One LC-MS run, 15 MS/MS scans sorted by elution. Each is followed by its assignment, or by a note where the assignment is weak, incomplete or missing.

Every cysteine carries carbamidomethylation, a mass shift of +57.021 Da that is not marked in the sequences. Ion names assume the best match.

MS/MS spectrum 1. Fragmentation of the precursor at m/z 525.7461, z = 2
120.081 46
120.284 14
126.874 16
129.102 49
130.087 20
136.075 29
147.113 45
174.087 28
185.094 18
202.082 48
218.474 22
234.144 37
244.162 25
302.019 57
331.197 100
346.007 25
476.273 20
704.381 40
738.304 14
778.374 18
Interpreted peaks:
| m/z | ion |
|---|---|
| 147.113 | y(1) |
| 234.144 | y(2) |
| 331.197 | y(3) |
| 778.374 | y(8) |
| 202.082 | b(2) |
| 129.102 | y(1)-H2O |
| 130.087 | y(1)-NH3 |
| 174.087 | a(2) |
| 185.094 | PS internal |
| 120.081 | Imm-F |
Assignment: NSAGFGADPSK
Confidence: strong
Mods: none | Share of listed intensity explained: 61% | Bond coverage: 5 of 10 | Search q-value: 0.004 | Protein: Histone deacetylase interacting domain-containing protein (KXV57_003784, A0A9P4ZR68) | Residues the ladder does not order: N1-S2, G4-D8

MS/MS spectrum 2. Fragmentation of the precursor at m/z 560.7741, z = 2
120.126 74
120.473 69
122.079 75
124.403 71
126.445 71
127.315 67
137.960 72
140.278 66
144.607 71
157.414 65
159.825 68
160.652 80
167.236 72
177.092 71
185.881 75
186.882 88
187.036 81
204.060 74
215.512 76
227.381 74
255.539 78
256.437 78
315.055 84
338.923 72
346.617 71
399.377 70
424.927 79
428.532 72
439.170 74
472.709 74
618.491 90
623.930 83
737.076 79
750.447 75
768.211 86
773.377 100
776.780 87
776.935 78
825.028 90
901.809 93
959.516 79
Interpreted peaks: nothing assigned
Assignment: unassigned

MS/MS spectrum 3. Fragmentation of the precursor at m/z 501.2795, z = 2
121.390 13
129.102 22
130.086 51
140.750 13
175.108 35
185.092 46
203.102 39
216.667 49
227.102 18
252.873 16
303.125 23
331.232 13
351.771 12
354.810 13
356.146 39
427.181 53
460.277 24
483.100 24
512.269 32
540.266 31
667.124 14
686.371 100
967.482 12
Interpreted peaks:
| m/z | ion |
|---|---|
| 331.232 | y(3) |
| 460.277 | y(4) |
| 686.371 | y(6) |
| 203.102 | b(2) |
| 129.102 | y(1)-H2O |
| 130.086 | y(1)-NH3 |
| 185.092 | b(2)-H2O |
| 175.108 | a(2) |
| 227.102 | PE internal |
| 356.146 | PEE internal |
| 427.181 | PEEA internal |
| 540.266 | PEEAI internal |
Assignment: TTIPEEAIK
Confidence: strong
Mods: none | Share of listed intensity explained: 68% | Bond coverage: 4 of 8 | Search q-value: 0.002 | Protein: Isocitrate dehydrogenase [NAD] subunit 2, mitochondrial (IDH2, Q6MYK6) | Residues the ladder does not order: P4-E5, A7-K9

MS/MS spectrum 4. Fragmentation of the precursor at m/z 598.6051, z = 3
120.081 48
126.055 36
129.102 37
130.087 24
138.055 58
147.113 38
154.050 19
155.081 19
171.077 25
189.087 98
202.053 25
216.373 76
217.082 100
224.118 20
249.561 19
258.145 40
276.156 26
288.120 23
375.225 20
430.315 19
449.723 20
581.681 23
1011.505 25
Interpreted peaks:
| m/z | ion |
|---|---|
| 147.113 | y(1) |
| 276.156 | y(2) |
| 375.225 | y(3) |
| 1011.505 | y(9) |
| 217.082 | b(2) |
| 288.120 | b(3) |
| 129.102 | y(1)-H2O |
| 130.087 | y(1)-NH3 |
| 258.145 | y(2)-H2O |
| 189.087 | a(2) |
| 120.081 | Imm-F |
Assignment: SEAM[+15.9949]NSFGDDHVLVEK
Confidence: strong
Mods: oxidation on M4 | Share of listed intensity explained: 57% | Bond coverage: 6 of 15 | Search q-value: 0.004 | Protein: 3-methylcrotonyl-CoA carboxylase subunit alpha (MccA) (KXV57_004123, A0A9P8NIW8) | Residues the ladder does not order: S1-E2, M4-F7, G8-L13

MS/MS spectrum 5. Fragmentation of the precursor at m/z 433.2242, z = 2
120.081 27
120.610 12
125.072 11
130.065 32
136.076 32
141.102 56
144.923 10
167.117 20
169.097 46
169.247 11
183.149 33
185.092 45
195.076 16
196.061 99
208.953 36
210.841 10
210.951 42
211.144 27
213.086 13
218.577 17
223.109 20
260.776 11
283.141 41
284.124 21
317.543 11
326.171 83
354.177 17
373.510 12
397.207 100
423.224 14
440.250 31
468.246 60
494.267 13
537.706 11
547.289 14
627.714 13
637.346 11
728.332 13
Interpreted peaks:
| m/z | ion |
|---|---|
| 169.097 | b(2) |
| 397.207 | b(4) |
| 468.246 | b(5) |
| 213.086 | y(2)-NH3 |
| 283.141 | y(3)-H2O |
| 284.124 | y(3)-NH3 |
| 547.289 | b(6)-H2O |
| 141.102 | a(2) |
| 440.250 | a(5) |
| 326.171 | PLD internal |
| 354.177 | APAN internal |
Assignment: APLDAPANP
Confidence: weak

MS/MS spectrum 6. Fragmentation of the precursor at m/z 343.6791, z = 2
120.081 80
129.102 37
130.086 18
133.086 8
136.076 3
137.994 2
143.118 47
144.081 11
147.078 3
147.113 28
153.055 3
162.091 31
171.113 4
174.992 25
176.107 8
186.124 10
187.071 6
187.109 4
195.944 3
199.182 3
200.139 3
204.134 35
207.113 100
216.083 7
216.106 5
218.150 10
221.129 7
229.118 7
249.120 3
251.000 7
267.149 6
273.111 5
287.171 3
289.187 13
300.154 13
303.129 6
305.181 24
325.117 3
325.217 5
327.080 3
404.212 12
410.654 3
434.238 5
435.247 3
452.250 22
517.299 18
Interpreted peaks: nothing assigned
Assignment: no peptide assigned

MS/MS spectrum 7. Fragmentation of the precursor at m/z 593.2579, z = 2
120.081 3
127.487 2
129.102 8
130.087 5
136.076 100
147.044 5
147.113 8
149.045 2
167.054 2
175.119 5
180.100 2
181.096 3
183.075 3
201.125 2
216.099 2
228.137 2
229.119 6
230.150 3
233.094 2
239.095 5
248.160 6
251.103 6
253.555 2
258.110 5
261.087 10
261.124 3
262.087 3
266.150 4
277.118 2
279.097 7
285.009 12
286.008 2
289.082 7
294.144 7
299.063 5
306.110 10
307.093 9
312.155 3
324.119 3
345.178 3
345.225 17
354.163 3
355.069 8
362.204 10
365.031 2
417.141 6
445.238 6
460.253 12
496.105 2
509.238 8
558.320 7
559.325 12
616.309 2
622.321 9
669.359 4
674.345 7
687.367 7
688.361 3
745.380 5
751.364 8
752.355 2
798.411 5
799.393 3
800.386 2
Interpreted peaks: nothing assigned
Assignment: not identified

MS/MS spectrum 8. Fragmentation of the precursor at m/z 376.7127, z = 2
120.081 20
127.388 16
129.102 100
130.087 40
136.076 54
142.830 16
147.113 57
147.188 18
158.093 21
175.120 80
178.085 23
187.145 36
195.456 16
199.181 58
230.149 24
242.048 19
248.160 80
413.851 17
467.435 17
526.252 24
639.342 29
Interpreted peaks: nothing assigned
Assignment: unknown

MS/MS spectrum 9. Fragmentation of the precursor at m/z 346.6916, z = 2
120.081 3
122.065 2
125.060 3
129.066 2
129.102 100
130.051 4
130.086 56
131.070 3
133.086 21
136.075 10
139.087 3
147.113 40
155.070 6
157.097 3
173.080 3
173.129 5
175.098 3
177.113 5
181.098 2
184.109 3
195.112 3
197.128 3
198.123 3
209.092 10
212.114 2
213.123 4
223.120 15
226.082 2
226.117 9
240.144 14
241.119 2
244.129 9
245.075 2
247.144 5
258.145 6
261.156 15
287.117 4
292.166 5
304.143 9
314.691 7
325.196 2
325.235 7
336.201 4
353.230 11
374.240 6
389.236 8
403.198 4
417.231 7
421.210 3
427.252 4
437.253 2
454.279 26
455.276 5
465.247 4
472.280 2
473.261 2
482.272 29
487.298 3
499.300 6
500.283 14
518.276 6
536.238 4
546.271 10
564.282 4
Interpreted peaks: nothing assigned
Assignment: none found

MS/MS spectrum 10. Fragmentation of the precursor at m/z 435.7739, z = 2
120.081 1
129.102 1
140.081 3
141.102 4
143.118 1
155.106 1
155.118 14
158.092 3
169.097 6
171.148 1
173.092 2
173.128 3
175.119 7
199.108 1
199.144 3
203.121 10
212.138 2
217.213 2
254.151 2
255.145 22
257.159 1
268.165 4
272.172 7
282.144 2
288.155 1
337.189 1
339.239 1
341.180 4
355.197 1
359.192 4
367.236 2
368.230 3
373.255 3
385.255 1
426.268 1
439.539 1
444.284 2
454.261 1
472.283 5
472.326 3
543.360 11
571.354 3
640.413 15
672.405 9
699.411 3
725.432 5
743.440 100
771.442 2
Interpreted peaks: nothing assigned
Assignment: unassigned

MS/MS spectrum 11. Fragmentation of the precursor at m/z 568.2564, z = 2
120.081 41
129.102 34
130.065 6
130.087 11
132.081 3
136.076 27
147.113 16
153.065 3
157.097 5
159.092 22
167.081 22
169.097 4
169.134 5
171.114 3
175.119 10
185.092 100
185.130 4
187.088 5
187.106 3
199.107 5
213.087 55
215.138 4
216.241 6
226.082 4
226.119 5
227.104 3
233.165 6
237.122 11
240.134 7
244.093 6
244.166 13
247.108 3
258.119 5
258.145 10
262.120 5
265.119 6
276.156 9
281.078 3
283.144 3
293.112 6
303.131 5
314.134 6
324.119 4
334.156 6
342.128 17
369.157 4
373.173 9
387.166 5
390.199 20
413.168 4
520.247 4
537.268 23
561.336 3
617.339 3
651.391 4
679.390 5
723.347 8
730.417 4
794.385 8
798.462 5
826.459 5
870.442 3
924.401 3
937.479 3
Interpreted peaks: nothing assigned
Assignment: none found

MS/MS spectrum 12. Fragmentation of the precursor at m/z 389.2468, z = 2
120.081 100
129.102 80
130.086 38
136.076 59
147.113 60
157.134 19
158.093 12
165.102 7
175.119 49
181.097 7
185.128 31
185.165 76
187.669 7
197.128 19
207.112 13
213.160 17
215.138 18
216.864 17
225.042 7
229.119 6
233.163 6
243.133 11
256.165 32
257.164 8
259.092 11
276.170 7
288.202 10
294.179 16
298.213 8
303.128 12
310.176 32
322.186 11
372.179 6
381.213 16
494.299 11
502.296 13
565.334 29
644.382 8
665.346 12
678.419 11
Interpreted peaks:
| m/z | ion |
|---|---|
| 147.113 | y(1) |
| 310.176 | y(2) |
| 381.213 | y(3) |
| 494.299 | y(4) |
| 565.334 | y(5) |
| 678.419 | y(6) |
| 213.160 | b(2) |
| 129.102 | y(1)-H2O |
| 130.086 | y(1)-NH3 |
| 185.165 | a(2) |
| 256.165 | ALA internal |
| 298.213 | LAL internal |
| 136.076 | Imm-Y |
Assignment: VLALAYK
Confidence: strong
Mods: none | Share of listed intensity explained: 51% | Bond coverage: 6 of 6 | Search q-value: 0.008 | Protein: Endoplasmic reticulum transmembrane helix translocase spfA (spfA, Q4WYP6) | Residues the ladder does not order: none

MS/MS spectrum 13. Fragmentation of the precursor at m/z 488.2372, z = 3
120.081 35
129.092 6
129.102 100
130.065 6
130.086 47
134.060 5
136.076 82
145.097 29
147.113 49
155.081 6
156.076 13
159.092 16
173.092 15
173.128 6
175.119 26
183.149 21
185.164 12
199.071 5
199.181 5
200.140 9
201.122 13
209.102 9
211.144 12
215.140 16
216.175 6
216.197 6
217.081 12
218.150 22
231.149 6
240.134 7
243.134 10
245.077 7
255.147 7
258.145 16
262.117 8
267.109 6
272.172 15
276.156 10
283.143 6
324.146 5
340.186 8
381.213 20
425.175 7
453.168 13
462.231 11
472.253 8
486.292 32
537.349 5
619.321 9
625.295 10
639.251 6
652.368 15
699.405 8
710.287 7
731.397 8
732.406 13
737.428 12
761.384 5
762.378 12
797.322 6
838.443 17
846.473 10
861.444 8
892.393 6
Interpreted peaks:
| m/z | ion |
|---|---|
| 147.113 | y(1) |
| 218.150 | y(2) |
| 381.213 | y(3) |
| 652.368 | y(6) |
| 838.443 | y(7) |
| 173.092 | b(2) |
| 129.102 | y(1)-H2O |
| 130.086 | y(1)-NH3 |
| 200.140 | y(2)-H2O |
| 201.122 | y(2)-NH3 |
| 155.081 | b(2)-H2O |
| 145.097 | a(2) |
| 136.076 | Imm-Y |
| 159.092 | Imm-W |
Assignment: ATDEAHWASIYAK
Confidence: strong
Mods: none | Share of listed intensity explained: 46% | Bond coverage: 6 of 12 | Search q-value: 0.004 | Protein: MIF4G domain-containing protein (KXV57_001192, A0A9P8NMX2) | Residues the ladder does not order: A1-T2, D3-H6, A8-I10

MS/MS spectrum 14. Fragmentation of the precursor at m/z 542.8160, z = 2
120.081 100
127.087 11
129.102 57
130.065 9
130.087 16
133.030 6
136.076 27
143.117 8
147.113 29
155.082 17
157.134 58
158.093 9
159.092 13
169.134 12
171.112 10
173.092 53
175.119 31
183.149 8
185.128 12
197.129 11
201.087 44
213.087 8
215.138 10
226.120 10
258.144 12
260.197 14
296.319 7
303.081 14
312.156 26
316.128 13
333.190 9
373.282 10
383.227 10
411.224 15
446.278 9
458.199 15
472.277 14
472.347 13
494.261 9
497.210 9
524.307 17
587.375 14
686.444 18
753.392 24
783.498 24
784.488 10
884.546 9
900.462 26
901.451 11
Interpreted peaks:
| m/z | ion |
|---|---|
| 147.113 | y(1) |
| 260.197 | y(2) |
| 373.282 | y(3) |
| 472.347 | y(4) |
| 587.375 | y(5) |
| 686.444 | y(6) |
| 783.498 | y(7) |
| 884.546 | y(8) |
| 201.087 | b(2) |
| 129.102 | y(1)-H2O |
| 130.087 | y(1)-NH3 |
| 173.092 | a(2) |
| 312.156 | PVD internal |
| 411.224 | PVDV internal |
| 524.307 | PVDVL internal |
Assignment: AETPVDVLLK
Confidence: very strong
Mods: none | Share of listed intensity explained: 39% | Bond coverage: 8 of 9 | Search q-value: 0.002 | Protein: Dolichyl-diphosphooligosaccharide--protein glycosyltransferase subunit STT3 (STT3, A0A8H4I046) | Residues the ladder does not order: A1-E2

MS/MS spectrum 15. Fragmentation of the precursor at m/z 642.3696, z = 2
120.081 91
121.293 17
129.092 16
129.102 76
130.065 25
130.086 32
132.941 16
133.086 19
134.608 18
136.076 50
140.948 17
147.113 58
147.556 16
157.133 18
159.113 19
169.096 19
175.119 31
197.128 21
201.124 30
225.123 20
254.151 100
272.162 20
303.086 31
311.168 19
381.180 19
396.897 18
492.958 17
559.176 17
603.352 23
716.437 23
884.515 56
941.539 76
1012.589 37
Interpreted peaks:
| m/z | ion |
|---|---|
| 175.119 | y(1) |
| 603.352 | y(5) |
| 716.437 | y(6) |
| 884.515 | y(8) |
| 941.539 | y(9) |
| 1012.589 | y(10) |
| 272.162 | b(3) |
| 254.151 | b(3)-H2O |
Assignment: ASLAGPALSEVLR
Confidence: very strong
Mods: none | Share of listed intensity explained: 34% | Bond coverage: 6 of 12 | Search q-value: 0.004 | Residues the ladder does not order: A1-L3, P6-A7, S9-L12

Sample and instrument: Organism(s): Aspergillus fumigatus CEA10. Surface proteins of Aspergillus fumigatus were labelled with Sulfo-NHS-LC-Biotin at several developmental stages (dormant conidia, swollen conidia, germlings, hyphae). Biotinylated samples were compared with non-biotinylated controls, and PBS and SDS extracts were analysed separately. Surface biotinylation, bead disruption, PBS then SDS extraction, streptavidin enrichment, trypsin/Lys-C digestion, nanoLC Q Exactive HF data-dependent MS2 (Top15), two analytical replicates. Conditions of this sample: strain: CEA10; extract: SDS buffer extract. The protein sample was treated with trypsin for digestion. Recorded on Q Exactive HF.